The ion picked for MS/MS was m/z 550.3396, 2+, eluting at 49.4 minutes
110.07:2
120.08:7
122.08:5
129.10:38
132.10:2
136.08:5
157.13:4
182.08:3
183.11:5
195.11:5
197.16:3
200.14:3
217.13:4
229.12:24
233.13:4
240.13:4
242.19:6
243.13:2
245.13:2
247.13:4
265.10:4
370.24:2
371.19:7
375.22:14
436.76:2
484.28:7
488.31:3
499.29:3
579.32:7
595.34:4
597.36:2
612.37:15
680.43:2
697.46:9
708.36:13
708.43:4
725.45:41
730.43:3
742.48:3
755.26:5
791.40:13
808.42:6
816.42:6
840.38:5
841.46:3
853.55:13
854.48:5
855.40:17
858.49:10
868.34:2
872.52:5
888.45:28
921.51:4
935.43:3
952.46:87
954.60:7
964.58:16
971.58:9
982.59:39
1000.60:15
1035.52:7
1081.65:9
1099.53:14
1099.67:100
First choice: KLQELIKEV
Confidence: 99%
Modifications: none; Chemical formula: C50H90N12O15; Calculated mass: 1098.6649 Da; Precursor error: -0.2 ppm; Explained intensity: 48%; Backbone bonds with an ion: 8 of 8; Protein: F-BAR domain only protein 2 (FCHO2, Q0JRZ9); Location: 93-101; Observed mass: 1098.665 Da; Residues whose order the peaks leave open: none
Fragment annotation: 229.12 is y2-H2O, 242.19 is b2, 247.13 is y2, 370.24 is b3, 371.19 is internal LQE, 375.22 is y3, 484.28 is internal LQEL, 488.31 is y4, 499.29 is b4, 595.34 is b5-NH3, 612.37 is b5, 697.46 is a6, 708.43 is b6-NH3, 725.45 is b6, 730.43 is y6, 841.46 is y7-NH3, 853.55 is b7, 858.49 is y7, 954.60 is a8, 964.58 is b8-H2O, 971.58 is y8, 982.59 is b8, 1099.67 is p
Probable second peptide in the scan: FPM[Oxidation]EIRQY/2 at m/z 550.27, with 182.08 is y1, 245.13 is b2, 579.32 is y4, 708.36 is y5, 855.40 is y6, 952.46 is y7

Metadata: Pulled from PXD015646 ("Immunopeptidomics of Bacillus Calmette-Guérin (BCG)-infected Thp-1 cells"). Conditions of this sample: organism: Homo sapiens infected with Mycobacterium bovis BCG; strain: THP-1; material: macrophage-like cells (PMA-differentiated); treatment: infection with BCG-GFP; extract: HLA class I-bound peptides (W6/32 immunoprecipitation); fraction: pooled odd HPLC fractions. Keep in mind that nobody digested this sample with a protease before measuring it. The instrument in this experiment was Orbitrap Fusion Lumos.